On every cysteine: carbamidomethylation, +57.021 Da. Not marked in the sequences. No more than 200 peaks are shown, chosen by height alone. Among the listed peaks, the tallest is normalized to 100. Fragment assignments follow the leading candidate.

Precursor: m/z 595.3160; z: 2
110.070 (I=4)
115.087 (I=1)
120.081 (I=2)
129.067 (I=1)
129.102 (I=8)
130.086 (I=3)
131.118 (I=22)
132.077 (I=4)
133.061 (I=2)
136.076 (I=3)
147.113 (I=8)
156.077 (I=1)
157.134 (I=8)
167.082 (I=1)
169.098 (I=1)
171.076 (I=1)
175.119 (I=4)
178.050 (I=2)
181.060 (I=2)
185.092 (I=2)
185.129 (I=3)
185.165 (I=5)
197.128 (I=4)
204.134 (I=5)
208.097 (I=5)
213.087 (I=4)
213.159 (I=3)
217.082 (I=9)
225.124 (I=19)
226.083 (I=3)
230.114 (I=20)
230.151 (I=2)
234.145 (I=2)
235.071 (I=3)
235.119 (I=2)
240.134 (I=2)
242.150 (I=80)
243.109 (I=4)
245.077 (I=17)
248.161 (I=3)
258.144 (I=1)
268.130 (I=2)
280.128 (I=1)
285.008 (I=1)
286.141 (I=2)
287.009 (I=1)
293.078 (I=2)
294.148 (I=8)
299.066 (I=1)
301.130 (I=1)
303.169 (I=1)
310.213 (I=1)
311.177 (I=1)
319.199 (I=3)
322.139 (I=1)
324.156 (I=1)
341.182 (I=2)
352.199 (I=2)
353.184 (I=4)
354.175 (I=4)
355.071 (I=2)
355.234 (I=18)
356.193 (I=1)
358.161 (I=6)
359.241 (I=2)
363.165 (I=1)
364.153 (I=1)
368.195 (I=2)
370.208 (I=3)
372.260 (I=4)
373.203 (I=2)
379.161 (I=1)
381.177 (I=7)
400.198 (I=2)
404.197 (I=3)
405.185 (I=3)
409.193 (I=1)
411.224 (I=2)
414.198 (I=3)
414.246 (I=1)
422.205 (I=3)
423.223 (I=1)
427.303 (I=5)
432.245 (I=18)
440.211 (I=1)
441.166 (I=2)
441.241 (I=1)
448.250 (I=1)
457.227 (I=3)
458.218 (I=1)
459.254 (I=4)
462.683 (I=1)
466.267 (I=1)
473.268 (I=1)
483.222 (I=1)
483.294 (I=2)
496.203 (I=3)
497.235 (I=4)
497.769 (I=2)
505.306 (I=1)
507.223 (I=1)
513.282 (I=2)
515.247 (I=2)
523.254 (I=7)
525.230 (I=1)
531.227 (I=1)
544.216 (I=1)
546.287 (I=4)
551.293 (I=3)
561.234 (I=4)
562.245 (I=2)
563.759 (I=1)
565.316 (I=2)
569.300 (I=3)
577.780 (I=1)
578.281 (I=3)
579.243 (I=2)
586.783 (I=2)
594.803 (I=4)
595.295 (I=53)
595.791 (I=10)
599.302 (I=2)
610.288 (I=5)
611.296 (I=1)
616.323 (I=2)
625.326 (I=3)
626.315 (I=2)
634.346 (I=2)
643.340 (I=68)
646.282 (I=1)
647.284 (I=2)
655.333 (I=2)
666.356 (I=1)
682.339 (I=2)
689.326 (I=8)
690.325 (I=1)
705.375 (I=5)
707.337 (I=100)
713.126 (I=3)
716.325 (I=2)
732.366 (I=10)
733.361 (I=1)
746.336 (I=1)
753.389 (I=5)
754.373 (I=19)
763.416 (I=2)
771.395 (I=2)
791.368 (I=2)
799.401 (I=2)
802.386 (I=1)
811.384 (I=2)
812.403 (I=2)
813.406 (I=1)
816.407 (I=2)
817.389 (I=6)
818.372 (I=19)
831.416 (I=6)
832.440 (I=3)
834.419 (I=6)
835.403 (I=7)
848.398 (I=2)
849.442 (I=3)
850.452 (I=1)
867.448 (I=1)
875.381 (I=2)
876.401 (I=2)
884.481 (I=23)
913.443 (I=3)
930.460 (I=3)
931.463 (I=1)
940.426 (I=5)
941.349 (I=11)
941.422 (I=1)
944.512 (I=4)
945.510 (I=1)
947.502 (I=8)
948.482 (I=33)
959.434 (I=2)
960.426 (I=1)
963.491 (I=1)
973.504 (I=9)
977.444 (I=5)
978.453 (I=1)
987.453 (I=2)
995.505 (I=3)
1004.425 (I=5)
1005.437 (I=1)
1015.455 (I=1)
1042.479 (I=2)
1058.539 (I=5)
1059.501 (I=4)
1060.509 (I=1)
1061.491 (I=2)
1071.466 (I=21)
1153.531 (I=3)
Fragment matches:
129.102: y1-H2O
130.086: y1-NH3
147.113: y1
167.082: int(PS-H2O)
185.092: int(PS)
225.124: b2-NH3
230.114: int(TQ)
230.151: y2-CH4SO
242.150: b2
268.130: int(PST-H2O)
286.141: int(PST)
294.148: y2
354.175: y6²⁺
355.234: b3
370.208: int(QLQ)
404.197: y3-H2O
405.185: y3-NH3
409.193: y7-H2O²⁺
414.198: int(QPST)
422.205: y3
459.254: y4-CH4SO
466.267: b4-NH3
483.294: b4
523.254: y4
546.287: y5-CH4SO
561.234: int(PSTQM(+15.99))
610.288: y5
611.296: y5 isotope
643.340: y6-CH4SO
689.326: y6-H2O
690.325: y6-H2O isotope
707.337: y6
771.395: y7-CH4SO
817.389: y7-H2O
818.372: y7-NH3
835.403: y7
884.481: y8-CH4SO
948.482: y8
1058.539: y9-H2O
First choice: LQLQPSTQM(+15.99)K
Match probability: 99%
Next best: -
PTMs: oxidation on M9; Elemental formula: C50H88N14O17S; Monoisotopic mass: 1188.6173 Da; Backbone bonds with an ion: 8 of 9; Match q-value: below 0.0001; Source protein: Uncharacterized protein (g.31530, A0A1B6GWY4); Precursor neutral mass: 1188.617 Da; Order not fixed by the main ion series: L1-Q2
Likely co-fragmented peptide: DELVYHPTSK (2+, m/z 594.80): y2 234.145, b2 245.077, b3 358.161, y4 432.245, b4 457.227, y6 732.366, b9 1042.479

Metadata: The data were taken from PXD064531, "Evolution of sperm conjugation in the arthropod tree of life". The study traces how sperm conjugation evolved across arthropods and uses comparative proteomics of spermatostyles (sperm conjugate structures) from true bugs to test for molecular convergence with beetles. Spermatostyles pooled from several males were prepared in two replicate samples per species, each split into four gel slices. The sample: organism: Cuerna striata; material: spermatostyles (pooled from several males); extract: SDS-PAGE gel slice, in-gel tryptic digest; fraction: gel slice 2. Protease: trypsin. Mass spectrometer: Orbitrap Fusion Lumos.